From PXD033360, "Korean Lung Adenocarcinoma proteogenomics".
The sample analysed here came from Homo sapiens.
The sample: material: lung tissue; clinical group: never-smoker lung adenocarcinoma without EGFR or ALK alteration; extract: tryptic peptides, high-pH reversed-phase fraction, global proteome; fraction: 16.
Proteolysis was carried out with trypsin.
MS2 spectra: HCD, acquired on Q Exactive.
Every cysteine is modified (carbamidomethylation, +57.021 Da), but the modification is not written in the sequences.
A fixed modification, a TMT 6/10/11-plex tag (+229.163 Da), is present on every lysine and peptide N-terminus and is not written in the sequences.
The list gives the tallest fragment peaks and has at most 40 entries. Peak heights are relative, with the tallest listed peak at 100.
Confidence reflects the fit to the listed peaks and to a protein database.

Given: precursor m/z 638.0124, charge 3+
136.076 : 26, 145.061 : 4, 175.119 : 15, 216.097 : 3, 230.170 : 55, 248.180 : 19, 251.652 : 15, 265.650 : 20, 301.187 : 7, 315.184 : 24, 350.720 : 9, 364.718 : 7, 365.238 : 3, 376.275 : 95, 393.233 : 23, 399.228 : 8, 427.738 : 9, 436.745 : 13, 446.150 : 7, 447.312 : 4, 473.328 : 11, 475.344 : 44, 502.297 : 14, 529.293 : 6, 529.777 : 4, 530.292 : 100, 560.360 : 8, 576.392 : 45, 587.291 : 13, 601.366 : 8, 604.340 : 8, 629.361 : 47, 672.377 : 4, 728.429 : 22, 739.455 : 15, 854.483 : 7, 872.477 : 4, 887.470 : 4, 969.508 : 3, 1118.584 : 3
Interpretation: YHVVSGADDYTVK
Reliability: near certain, 99%
Mods: only the fixed ones; Theoretical neutral mass: 1911.0144 Da; Precursor error: +0.5 ppm; Matched intensity: 83%; Bonds covered: 11 of 12; From protein: U3 small nucleolar RNA-associated protein 15 homolog (UTP15, Q8TED0); Order not shown by the fragments: S5-G6
Marked peaks: 136.076 (Imm-Y) | 145.061 (SG internal) | 216.097 (SGA internal) | 230.170 (tag ion) | 265.650 (b2++) | 315.184 (b3++) | 364.718 (b4++) | 365.238 (a1+) | 376.275 (y1+) | 393.233 (b1+) | 399.228 (b5-H2O++) | 436.745 (b6++) | 475.344 (y2+) | 502.297 (a2+) | 529.777 (b8++) | 530.292 (b2+) | 576.392 (y3+) | 587.291 (b9++) | 601.366 (a3+) | 629.361 (b3+) | 728.429 (b4+) | 739.455 (y4+) | 854.483 (y5+) | 872.477 (b6+) | 969.508 (y6+)